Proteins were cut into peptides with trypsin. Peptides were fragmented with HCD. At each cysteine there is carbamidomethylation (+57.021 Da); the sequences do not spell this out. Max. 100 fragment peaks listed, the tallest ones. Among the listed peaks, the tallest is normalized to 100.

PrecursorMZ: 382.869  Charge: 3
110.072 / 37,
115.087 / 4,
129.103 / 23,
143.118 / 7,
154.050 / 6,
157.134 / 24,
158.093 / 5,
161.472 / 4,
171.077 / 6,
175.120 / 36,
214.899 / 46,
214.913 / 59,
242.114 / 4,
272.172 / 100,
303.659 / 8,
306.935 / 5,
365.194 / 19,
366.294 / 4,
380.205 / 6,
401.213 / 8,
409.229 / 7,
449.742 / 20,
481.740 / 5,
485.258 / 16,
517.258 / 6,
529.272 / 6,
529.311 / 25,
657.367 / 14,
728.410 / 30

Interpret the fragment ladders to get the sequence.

With m/z 382.869 and charge 3+, the precursor has a neutral mass of 1145.585 Da.

y ions read from the C-terminal end; the starting point is water plus a proton (19.018):
y1 175.120: +156.102 = R
y2 272.172: +97.052 = P
y3 401.213: +129.041 = E
y4 529.311: +128.098 = K
y5 657.367: +128.056 = Q
y6 728.410: +71.043 = A
From the final y ion to the full peptide (MH+): 418.18 = a gap, left open

These singly charged ions give only part of the sequence: [418.18]AQKEPR.

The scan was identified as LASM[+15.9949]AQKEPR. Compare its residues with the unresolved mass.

418.18: LASM[+15.9949], 418.189 by calculation
Calculated mass 1145.586 Da; observed 1145.585 Da.

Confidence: 99%
Annotation:
272.172	y2
175.120	y1
728.410	y6
529.311	y4
157.134	a2
449.742	y8-CH4SO(2+)
485.258	y9-CH4SO(2+)
657.367	y5
401.213	y3
517.258	y9(2+)
481.740	y8(2+)
158.093	y1-NH3